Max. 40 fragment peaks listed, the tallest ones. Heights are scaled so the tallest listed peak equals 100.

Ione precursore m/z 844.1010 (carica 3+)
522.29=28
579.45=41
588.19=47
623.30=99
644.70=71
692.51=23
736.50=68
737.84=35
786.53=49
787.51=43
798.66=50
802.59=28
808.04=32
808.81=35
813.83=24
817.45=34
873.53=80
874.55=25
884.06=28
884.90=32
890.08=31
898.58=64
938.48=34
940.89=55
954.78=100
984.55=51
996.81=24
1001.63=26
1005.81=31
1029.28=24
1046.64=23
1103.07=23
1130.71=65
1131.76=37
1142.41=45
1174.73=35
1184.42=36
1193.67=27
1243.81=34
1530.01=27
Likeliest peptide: AVRFPNTPYQLLEQHITC[+57.0215]NTK
Probability: 99%
Elemental formula: C112H176N32O33S | Calculated monoisotopic mass: 2529.2798 Da | Explained intensity: 53% | Source protein: VWFD domain-containing protein (MUC5ACL, A0A8V0ZTK4) | Stretches of unproven order: A1-F4, P5-T7, P8-Y9, C18-N19, T20-K21
Annotated peaks: 522.29: y4+, 623.30: y5+, 736.50: y6+, 873.53: y7+, 1001.63: y8+, 1130.71: y9+, 1243.81: y10+, 1029.28: y17++, 786.53: b7+, 1046.64: b9+, 1174.73: b10+, 588.19: b10++, 644.70: b11++, 1530.01: b13+, 954.78: b16++, 1142.41: b19++, 874.55: y7+ isotope, 1131.76: y9+ isotope

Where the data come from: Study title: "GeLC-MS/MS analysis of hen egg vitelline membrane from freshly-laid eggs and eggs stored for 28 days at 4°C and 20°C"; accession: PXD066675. The sample was obtained from Gallus gallus. The study asks how the proteome of the hen egg vitelline membrane changes during 28 days of egg storage at 4 °C and at 20 °C. Membranes from freshly laid eggs and from stored eggs were pooled (six pools of four eggs per condition) and analysed by label-free GeLC-MS/MS in technical triplicate. Experimental condition: strain: Lohmann Tradition laying hens; material: egg vitelline membrane; time: 28 days storage; treatment: storage at 20 °C. Proteolysis was carried out with trypsin. Acquisition was done on LTQ Orbitrap Velos. Expect fragment mass errors of up to 0.5 m/z.